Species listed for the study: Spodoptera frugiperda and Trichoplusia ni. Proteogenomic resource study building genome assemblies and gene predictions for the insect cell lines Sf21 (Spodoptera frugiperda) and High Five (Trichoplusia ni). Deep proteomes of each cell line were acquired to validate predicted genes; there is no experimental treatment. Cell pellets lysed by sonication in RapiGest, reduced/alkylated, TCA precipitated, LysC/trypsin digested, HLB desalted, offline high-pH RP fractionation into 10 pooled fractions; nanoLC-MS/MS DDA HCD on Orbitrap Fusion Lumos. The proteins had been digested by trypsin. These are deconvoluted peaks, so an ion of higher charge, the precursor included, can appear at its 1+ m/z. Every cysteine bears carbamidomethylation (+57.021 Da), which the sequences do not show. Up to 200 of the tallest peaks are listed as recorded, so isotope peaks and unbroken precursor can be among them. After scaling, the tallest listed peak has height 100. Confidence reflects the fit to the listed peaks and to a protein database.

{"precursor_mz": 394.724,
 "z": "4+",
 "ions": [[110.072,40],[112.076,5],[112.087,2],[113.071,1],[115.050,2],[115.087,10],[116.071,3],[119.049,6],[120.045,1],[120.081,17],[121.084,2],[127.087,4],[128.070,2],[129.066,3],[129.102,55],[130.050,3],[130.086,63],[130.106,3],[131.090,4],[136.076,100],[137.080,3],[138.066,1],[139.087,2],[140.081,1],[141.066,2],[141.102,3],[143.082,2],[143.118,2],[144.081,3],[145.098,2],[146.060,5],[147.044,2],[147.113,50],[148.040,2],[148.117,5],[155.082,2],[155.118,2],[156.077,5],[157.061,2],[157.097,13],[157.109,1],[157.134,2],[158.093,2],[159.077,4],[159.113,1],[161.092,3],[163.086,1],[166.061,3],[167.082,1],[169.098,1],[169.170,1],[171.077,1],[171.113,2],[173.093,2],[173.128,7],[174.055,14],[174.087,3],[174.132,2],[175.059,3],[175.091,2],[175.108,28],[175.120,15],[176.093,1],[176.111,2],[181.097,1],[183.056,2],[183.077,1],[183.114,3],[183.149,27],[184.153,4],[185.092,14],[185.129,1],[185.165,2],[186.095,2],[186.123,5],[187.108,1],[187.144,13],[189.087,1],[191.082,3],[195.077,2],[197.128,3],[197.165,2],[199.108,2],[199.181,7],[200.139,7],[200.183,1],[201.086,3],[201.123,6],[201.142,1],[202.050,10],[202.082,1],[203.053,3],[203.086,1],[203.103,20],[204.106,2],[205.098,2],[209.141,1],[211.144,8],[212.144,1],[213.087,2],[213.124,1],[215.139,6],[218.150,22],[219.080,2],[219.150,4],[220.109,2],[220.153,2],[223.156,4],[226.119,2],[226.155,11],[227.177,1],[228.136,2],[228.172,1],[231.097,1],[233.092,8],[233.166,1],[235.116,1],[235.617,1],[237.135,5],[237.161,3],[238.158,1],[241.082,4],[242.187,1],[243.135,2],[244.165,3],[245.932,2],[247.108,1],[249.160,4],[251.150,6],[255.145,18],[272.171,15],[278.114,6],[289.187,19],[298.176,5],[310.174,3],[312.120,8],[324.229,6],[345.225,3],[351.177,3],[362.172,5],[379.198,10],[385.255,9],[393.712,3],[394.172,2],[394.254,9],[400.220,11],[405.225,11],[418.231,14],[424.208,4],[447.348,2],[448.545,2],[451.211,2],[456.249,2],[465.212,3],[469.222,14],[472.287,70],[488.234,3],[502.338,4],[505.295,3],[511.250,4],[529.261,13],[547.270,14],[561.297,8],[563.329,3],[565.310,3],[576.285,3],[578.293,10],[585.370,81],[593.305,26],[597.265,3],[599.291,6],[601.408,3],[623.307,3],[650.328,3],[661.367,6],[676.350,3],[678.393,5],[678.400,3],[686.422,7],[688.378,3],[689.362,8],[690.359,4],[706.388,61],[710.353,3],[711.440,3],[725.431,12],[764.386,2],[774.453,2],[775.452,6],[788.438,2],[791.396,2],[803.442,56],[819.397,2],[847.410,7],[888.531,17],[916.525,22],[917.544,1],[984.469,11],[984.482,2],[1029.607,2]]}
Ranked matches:
  KPTEHLPILEEAAK - 99%
Modifications: none
Molecular formula: C71H118N18O22
Bond coverage: 11 of 13
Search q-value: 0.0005
Measured neutral mass: 1574.867 Da
Stretches of unproven order: K1-P2, T3-E4
Ion assignments: 110.07 imm H, 129.10 y1-H2O, 130.09 y1-NH3, 130.11 y1-H2O iso1, 131.09 y1-NH3 iso1, 145.10 y3++, 147.11 y1, 148.12 y1 iso1, 200.14 y2-H2O, 201.12 y2-NH3, 218.15 y2, 226.16 b2, 289.19 y3, 310.17 b3-NH3, 324.23 LPI internal, 400.22 y4-H2O, 418.23 y4, 456.25 b4, 465.21 PTEH internal, 529.26 y5-H2O, 547.27 y5, 565.31 a5, 578.29 PTEHL internal, 593.31 b5, 678.39 a6, 688.38 b6-H2O, 689.36 b6-NH3, 690.36 b6-NH3 iso1, 706.39 b6, 775.45 a7, 788.44 prec++, 803.44 b7, 888.53 a8, 916.53 b8, 1029.61 b9